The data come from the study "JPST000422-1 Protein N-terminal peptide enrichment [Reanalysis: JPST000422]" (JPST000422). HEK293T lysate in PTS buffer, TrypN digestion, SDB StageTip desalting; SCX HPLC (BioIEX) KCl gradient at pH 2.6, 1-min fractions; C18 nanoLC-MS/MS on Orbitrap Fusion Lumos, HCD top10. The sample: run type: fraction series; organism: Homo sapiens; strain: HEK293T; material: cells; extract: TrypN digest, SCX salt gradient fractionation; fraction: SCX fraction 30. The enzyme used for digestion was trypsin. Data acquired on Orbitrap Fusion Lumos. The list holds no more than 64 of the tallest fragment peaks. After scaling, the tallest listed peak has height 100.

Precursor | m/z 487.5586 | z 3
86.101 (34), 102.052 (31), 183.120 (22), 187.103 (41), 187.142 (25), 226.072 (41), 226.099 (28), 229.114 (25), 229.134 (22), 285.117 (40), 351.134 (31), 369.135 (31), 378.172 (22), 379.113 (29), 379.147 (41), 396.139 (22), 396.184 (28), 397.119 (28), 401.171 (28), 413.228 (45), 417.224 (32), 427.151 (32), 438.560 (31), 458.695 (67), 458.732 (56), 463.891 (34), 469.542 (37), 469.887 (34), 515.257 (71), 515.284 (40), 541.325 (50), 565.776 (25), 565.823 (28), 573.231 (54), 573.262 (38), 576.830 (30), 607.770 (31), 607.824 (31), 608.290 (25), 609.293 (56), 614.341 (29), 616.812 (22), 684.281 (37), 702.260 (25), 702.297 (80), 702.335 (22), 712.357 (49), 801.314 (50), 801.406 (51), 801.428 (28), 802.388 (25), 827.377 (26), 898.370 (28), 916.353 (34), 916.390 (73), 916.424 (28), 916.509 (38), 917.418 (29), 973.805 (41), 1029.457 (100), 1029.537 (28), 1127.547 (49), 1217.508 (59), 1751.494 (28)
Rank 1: ENSTLDVEC(+57.02)HEK (firm, 99%)
Mods: carbamidomethylation on C9; Calculated mass: 1459.6249 Da; Error: +19.9 ppm; Backbone bonds with an ion: 8 of 11; Order not shown by the fragments: E1-N2, H10-K12
Fragment matches:
m/z 413.228: y3
m/z 573.231: y4
m/z 702.297: y5
m/z 401.171: y6(2+)
m/z 916.390: y7
m/z 458.695: y7(2+)
m/z 1029.457: y8
m/z 515.257: y8(2+)
m/z 565.776: y9(2+)
m/z 1217.508: y10
m/z 609.293: y10(2+)
m/z 396.184: y3-NH3
m/z 684.281: y5-H2O
m/z 898.370: y7-H2O
m/z 102.052: a1